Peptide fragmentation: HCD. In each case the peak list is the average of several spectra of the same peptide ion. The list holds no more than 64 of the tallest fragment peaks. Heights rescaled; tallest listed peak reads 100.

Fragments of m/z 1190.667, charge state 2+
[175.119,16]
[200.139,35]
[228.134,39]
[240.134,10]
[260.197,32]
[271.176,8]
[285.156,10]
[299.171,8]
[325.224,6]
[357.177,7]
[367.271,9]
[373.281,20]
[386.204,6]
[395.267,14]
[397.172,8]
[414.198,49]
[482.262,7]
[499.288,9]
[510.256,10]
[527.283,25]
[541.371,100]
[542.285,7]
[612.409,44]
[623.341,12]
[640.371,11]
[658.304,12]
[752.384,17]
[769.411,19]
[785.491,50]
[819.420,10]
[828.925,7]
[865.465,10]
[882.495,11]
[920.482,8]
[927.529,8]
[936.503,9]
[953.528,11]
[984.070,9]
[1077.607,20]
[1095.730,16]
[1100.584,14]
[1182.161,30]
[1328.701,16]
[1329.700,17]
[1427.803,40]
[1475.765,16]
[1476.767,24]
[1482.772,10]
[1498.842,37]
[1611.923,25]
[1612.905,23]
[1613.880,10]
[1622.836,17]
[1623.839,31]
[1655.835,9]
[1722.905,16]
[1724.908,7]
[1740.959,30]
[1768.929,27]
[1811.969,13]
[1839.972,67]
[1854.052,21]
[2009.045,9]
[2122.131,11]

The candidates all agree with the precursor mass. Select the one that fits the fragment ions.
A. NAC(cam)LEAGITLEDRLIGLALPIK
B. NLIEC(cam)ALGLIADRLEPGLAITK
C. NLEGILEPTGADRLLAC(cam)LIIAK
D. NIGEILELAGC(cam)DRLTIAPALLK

NIGEILELAGC(cam)DRLTIAPALLK (D).

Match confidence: confident
Peak annotations: a2 200.139, b2 228.134, APA internal 240.134, y2 260.197, b3 285.156, y3 373.281, a4 386.204, PALL internal 395.267, b4-NH3 397.172, b4 414.198, a5 499.288, b5-NH3 510.256, b5 527.283, y5 541.371, y6 612.409, b6-NH3 623.341, b6 640.371, b7-NH3 752.384, b7 769.411, b15-H2O²⁺ 819.420, b8-NH3 865.465, b8 882.495, b17²⁺ 920.482, y17²⁺ 927.529, b9-NH3 936.503, b9 953.528, y18²⁺ 984.070, y10 1095.730, prec-NH3²⁺ 1182.161, y13 1427.803, y14 1498.842, y15 1611.923, y15 M+1 1612.905, b15 1655.835, y16 1740.959, b16 1768.929, a17 1811.969, b17 1839.972, y17 1854.052